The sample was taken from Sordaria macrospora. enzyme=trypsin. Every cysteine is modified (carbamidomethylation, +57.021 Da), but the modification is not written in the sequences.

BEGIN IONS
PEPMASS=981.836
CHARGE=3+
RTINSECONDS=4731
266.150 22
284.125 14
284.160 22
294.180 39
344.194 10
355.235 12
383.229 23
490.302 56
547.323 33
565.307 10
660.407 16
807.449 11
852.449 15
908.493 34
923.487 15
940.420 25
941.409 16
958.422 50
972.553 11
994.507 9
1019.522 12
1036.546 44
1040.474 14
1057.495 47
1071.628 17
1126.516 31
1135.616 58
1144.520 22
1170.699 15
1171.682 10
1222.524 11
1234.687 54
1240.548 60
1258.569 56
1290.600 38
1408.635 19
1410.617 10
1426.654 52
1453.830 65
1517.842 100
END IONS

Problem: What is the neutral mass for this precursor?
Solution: It comes to 2942.486 Da, via (m/z − 1.00728) × 3.

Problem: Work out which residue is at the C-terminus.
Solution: The residue is lysine (K).

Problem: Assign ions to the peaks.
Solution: 294.180 y2 | 490.302 y4 | 547.323 y5 | 660.407 y6 | 807.449 y7 | 908.493 y8 | 1036.546 y9 | 1135.616 y10 | 1234.687 y11 | 1517.842 y14 | 958.422 b8 | 1057.495 b9 | 1144.520 b10 | 1258.569 b11 | 1426.654 b13 | 972.553 y9-CH4SO | 1019.522 y9-NH3 | 940.420 b8-H2O | 941.409 b8-NH3 | 1040.474 b9-NH3 | 1126.516 b10-H2O | 1240.548 b11-H2O | 1408.635 b13-H2O | 266.150 int. PAP | 284.160 int. PSV | 383.229 int. PSVV

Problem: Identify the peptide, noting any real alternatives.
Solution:
* QLHEESSFVSNPAPSVVVQTM(ox)LGPVFK (0.99)

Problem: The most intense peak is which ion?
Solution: Peak m/z 1517.842 -> y14: the last 14 residues (PSVVVQTMLGPVFK), charge 1+.

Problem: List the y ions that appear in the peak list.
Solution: y2, y4, y5, y6, y7, y8, y9, y10, y11 and y14.

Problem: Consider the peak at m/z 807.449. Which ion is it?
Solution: The identity of the m/z 807.449 peak is y7: the last 7 residues (MLGPVFK), charge 1+.

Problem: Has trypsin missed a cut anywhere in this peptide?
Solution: None were missed.